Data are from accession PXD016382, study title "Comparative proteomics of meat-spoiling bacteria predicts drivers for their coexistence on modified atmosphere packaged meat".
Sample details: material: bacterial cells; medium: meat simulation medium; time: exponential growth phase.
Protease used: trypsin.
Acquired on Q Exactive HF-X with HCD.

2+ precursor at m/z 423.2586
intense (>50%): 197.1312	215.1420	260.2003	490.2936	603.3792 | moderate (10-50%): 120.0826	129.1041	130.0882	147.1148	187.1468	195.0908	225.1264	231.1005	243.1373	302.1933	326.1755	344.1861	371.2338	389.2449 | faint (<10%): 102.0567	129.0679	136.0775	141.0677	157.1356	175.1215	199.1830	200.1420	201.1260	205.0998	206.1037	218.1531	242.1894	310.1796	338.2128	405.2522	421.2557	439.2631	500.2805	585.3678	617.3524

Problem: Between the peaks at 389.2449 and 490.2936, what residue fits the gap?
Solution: gap=101.0487; residue=threonine (T); residue mass=101.0477

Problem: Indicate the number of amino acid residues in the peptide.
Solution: 7 residues long.

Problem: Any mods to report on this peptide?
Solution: Nope.

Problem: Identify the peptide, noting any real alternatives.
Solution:
1. ELLTELK	high

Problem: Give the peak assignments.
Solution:
102.0567,a1
129.1041,y1-H2O
130.0882,y1-NH3
147.1148,y1
215.1420,a2
225.1264,b2-H2O
231.1005,internal TE
242.1894,y2-H2O
243.1373,b2
260.2003,y2
302.1933,y5 2+
326.1755,internal LTE-H2O
338.2128,b3-H2O
344.1861,internal LTE
371.2338,y3-H2O
389.2449,y3
439.2631,b4-H2O
490.2936,y4
585.3678,y5-H2O
603.3792,y5

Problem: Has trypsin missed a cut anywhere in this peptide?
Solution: No missed sites.

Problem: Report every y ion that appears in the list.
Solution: y1, y2, y3, y4 and y5.

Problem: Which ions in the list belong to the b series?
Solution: b2.